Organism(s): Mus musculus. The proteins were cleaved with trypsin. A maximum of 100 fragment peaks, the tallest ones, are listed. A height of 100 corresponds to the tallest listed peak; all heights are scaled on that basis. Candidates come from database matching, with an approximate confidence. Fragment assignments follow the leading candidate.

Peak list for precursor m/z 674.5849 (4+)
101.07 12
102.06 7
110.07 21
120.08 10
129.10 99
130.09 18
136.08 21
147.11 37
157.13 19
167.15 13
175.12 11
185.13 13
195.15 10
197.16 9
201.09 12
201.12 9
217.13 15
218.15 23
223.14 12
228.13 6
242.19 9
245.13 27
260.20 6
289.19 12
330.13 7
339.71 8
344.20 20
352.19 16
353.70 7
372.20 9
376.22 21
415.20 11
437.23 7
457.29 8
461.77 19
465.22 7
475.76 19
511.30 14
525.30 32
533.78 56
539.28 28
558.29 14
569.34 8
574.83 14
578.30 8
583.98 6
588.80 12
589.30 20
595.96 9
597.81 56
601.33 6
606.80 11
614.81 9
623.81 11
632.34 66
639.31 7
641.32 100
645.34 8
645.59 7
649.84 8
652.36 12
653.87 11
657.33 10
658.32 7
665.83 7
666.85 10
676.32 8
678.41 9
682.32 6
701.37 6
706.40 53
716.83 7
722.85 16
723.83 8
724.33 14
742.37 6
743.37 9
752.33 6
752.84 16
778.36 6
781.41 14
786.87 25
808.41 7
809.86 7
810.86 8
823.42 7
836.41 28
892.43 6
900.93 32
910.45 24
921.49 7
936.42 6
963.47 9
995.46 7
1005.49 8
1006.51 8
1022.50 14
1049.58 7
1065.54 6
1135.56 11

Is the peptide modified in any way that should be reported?
Yes, as follows: trioxidation on C13.

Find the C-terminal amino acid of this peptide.
K, that is, lysine.

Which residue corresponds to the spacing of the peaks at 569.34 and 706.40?
With a residue mass of 137.06, histidine (H) matches the gap of 137.06.

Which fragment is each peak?
101.07 is imm Q, 102.06 is imm E, 110.07 is imm H, 120.08 is imm F, 129.10 is y1-H2O, 130.09 is y1-NH3, 136.08 is imm Y, 147.11 is y1, 201.12 is y2-NH3, 217.13 is internal PF-CO, 218.15 is y2, 242.19 is b2, 245.13 is internal PF, 289.19 is y3, 344.20 is internal PFV, 353.70 is b7(2+), 372.20 is internal SQR, 376.22 is y4, 475.76 is b9(2+), 525.30 is b10(2+), 533.78 is y9(2+), 539.28 is y5, 558.29 is internal PFVVD, 569.34 is b6, 574.83 is b11(2+), 588.80 is y10-H2O(2+), 589.30 is y10-NH3(2+), 595.96 is b16(3+), 597.81 is y10(2+), 632.34 is b12(2+), 641.32 is y11(2+), 652.36 is y6, 678.41 is a7, 706.40 is b7, 716.83 is y12(2+), 781.41 is y7, 892.43 is y8-H2O, 910.45 is y8, 995.46 is y17(2+), 1049.58 is b10

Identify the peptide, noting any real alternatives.
#1 KLGAQAHPFVVDC[Trioxidation]SQREEIYSAAK - good

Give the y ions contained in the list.
y1, y2, y3, y4, y5, y6, y7, y8, y9, y10, y11, y12 and y17.